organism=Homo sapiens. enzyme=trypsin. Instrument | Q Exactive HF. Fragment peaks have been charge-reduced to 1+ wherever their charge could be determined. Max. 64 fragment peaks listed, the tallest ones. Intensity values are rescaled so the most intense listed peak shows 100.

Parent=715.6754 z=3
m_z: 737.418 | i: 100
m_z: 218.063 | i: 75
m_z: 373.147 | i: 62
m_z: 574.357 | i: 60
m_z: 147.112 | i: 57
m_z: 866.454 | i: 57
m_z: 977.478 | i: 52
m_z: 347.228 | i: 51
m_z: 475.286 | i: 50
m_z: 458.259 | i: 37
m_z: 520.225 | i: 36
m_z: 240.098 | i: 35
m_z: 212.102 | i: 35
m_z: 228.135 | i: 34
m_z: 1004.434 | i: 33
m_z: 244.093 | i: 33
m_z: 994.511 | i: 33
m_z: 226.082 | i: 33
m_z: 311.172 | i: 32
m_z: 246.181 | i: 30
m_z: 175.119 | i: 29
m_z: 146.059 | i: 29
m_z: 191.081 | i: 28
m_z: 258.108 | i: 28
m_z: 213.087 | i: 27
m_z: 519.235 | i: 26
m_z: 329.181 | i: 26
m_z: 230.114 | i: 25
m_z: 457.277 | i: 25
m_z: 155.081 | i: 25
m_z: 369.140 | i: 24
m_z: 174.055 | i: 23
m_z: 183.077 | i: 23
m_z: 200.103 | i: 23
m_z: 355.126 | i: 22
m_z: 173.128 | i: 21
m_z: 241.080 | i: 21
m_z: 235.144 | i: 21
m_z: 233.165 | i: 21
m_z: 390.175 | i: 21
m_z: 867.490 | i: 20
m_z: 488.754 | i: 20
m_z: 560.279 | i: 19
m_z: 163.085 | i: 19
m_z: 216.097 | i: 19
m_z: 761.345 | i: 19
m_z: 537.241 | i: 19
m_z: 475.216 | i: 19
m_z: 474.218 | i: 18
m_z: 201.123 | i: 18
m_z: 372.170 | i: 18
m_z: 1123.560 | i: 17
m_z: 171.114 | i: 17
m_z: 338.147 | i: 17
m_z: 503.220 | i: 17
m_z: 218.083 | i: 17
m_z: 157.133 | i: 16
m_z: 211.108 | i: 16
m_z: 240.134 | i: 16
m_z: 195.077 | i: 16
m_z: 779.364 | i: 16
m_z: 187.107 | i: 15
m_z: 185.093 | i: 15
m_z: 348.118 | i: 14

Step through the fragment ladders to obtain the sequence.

Precursor neutral mass is 2144.004 Da (m/z 715.6754, charge state 3+).

Stepping through the y ions from the C-terminus, beginning from water plus a proton (19.018):
y1 147.112: +128.094 = K
y2 246.181: +99.069 = V
y3 347.228: +101.047 = T
y4 475.286: +128.058 = Q
y5 574.357: +99.071 = V
y6 737.418: +163.061 = Y
y7 866.454: +129.036 = E
y8 994.511: +128.057 = Q
y9 1123.560: +129.049 = E
The whole peptide (MH+) lies 1021.45 above the last y ion, matching a gap, not read here

The b ions, taken from the N-terminus, build up from a proton (1.007):
b2 200.103: +199.096 = possibly A + Q (order not shown)
b3 390.175: +190.072 = W(+3.99)
b4 537.241: +147.066 = F
b6 779.364: +242.123 = possibly E + L/I, or K + N (order not shown)

Joining the ladders at b 779.364 and y 1123.560: 243.09 = possibly D + Q, or E + N, or G + W (order not shown)

Reading, N- to C-terminus: [gap 199.096]W(kyn)F[gap 242.123][gap 243.09]EQEYVQTVK (unresolved stretches are given as masses).

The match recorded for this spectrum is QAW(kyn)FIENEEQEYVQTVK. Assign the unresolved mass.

QA accounts for the 199.096 gap (calc. 199.096).
IE accounts for the 242.123 gap (calc. 242.127).
NE accounts for the 243.09 gap (calc. 243.086).
Its calculated mass is 2144.006 Da, and the precursor gives 2144.004.

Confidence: 0.90
Annotation: 147.11 y1, 173.13 internal-TV-CO, 183.08 b2-NH3, 200.10 b2, 201.12 internal-TV, 212.10 internal-QT-H2O, 216.10 internal-EN-CO, 226.08 internal-EN-H2O, 228.14 internal-VQ, 230.11 internal-QT, 240.10 internal-EQ-H2O, 244.09 internal-EN, 246.18 y2, 258.11 internal-EQ, 311.17 internal-VQT-H2O, 329.18 internal-VQT, 338.15 internal-W(kyn)F, 347.23 y3, 372.17 b3-H2O, 373.15 b3-NH3, 390.18 b3, 457.28 y4-H2O, 458.26 y4-NH3, 475.29 y4, 488.75 y8-H2O++, 519.24 b4-H2O, 520.23 b4-NH3, 537.24 b4, 574.36 y5, 737.42 y6, 779.36 b6, 866.45 y7, 977.48 y8-NH3, 994.51 y8, 1004.43 b8-H2O, 1123.56 y9